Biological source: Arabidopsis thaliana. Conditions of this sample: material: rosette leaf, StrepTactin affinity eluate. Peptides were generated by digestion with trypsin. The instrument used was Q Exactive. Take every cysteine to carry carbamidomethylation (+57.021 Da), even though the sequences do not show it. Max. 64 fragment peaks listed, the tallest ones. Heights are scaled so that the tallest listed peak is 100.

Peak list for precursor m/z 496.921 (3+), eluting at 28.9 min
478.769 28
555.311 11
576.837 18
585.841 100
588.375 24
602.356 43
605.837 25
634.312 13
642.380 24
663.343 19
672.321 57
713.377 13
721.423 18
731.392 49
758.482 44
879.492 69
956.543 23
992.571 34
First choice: YDSMLGTFKAEVK
Confidence: very likely
Alternative assignments: nothing close
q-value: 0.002
Stretches of unproven order: D2-M4, G6-T7, F8-K13
What each peak is:
y6 721.423
y8 879.492
y9 992.571
y12²⁺ 663.343